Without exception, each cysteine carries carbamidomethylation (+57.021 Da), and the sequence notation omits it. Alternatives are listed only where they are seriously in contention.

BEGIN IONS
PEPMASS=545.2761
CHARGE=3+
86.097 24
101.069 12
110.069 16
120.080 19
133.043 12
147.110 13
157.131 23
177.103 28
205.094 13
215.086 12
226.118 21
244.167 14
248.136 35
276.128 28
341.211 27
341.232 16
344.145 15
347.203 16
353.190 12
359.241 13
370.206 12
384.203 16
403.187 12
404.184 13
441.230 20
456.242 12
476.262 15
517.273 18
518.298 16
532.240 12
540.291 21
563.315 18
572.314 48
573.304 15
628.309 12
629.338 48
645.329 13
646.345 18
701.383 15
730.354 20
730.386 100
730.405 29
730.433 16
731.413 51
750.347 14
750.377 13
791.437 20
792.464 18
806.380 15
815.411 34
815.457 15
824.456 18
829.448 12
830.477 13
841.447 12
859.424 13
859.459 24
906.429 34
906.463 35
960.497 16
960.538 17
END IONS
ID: FGAQLQCVTGPQATR
Chance of being right: 99%
Other candidates: n/a
Modifications: only the fixed ones; Elemental formula: C69H112N22O22S; Calculated monoisotopic mass: 1632.8042 Da; Bond coverage: 8 of 14; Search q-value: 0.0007; Protein's organism: Homo sapiens; Observed mass: 1632.806 Da; Order not shown by the fragments: F1-G2, A3-L5, P11-Q12, A13-R15
Ions assigned: {"y7": 730.386, "y6": 629.338, "y5": 572.314, "a3": 248.136, "a2": 177.103, "imm(L/I)": 86.097, "imm(F)": 120.080, "b5": 517.273, "y3": 347.203, "b2": 205.094, "b6": 645.329, "imm(C(cam))": 133.043, "b6-NH3": 628.309, "y8": 829.448, "imm(Q)": 101.069, "internal QLQ": 370.206}

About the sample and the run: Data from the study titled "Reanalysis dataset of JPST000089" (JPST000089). The sample is from Homo sapiens. Conditions of this sample: strain: TIG-120; material: dermal fibroblast cells. Proteolysis was carried out with trypsin. Data were collected on TripleTOF 5600.